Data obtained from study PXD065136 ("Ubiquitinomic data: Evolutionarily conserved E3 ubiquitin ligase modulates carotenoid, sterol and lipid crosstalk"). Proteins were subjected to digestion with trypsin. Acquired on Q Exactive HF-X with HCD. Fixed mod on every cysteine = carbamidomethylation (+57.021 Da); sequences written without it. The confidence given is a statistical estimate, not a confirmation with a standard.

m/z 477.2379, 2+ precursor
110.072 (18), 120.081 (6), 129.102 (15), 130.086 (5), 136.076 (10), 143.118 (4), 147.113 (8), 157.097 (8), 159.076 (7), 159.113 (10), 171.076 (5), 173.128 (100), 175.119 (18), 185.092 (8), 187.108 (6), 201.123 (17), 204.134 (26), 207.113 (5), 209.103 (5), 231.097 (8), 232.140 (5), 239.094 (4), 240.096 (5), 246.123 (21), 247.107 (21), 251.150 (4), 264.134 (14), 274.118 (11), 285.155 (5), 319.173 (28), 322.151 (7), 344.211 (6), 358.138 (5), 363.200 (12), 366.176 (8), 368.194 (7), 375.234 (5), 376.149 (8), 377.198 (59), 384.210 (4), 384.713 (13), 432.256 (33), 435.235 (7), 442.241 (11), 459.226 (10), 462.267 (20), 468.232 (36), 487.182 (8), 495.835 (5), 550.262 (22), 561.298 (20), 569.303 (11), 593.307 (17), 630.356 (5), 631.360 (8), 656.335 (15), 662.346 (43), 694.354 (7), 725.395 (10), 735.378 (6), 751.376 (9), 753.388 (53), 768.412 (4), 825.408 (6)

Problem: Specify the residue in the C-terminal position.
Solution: R = arginine.

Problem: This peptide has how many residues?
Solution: Length: 8 residues.

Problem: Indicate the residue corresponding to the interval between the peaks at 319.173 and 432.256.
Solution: Peak-to-peak difference 113.083; matches leucine or isoleucine (L/I), residue mass 113.084.

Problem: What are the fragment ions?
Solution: 175.119 is y1 +R | 232.140 is y2 +G | 319.173 is y3 +S | 432.256 is y4 +I | 561.298 is y5 +E | 662.346 is y6 +T | 825.408 is y7 +Y | 274.118 is b2-H2O | 376.149 is b3-NH3 | 264.134 is a2 | 468.232 is precursor-H2O^2+ | 136.076 is immonium Y

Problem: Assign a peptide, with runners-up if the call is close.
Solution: QYTEISGR
Posterior probability: 0.99

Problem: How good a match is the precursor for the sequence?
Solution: The calculated value is m/z 477.2380, and the resulting error is -0.2 ppm.